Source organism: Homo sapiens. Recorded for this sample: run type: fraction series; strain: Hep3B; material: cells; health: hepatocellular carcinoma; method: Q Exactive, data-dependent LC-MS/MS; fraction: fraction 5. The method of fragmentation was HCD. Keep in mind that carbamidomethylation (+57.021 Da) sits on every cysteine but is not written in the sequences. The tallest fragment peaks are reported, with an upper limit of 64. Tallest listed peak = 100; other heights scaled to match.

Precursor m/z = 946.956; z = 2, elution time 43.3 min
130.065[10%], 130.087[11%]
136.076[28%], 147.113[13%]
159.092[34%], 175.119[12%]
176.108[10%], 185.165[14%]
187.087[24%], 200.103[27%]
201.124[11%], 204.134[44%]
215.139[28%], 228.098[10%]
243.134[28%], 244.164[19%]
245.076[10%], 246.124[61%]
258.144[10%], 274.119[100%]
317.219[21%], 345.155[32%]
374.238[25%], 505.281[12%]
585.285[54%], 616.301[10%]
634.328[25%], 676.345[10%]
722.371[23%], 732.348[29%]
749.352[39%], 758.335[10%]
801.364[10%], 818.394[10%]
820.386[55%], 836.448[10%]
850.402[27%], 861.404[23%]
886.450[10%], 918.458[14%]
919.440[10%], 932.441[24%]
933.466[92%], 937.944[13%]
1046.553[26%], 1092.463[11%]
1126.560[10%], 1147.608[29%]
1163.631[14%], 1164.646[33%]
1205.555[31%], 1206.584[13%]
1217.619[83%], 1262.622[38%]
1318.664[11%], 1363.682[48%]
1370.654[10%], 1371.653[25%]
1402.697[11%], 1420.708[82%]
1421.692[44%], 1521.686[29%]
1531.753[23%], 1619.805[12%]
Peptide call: SWAQGTDTILADEMGLGK
Confidence: 99%
Other candidates: n/a
Mods: none
Monoisotopic mass: 1891.8986 Da
Cleavages seen: 16 of 17
Order taken from the database: S1-W2
Annotation: [(274.119, "b2"), (933.466, "y9"), (1420.708, "y14"), (246.124, "a2"), (820.386, "y8"), (1363.682, "y13"), (204.134, "y2"), (749.352, "y7"), (1262.622, "y12"), (159.092, "immonium W"), (345.155, "b3"), (1147.608, "y11"), (215.139, "internal TI"), (200.103, "internal AQ"), (1046.553, "y10"), (374.238, "y4"), (634.328, "y6"), (1531.753, "y15-NH3"), (317.219, "y3"), (937.944, "prec-H2O++"), (147.113, "y1"), (505.281, "y5"), (1619.805, "y16"), (130.087, "y1-NH3"), (1402.697, "y14-H2O"), (245.076, "internal DE"), (616.301, "y6-H2O"), (1126.560, "b11-H2O")]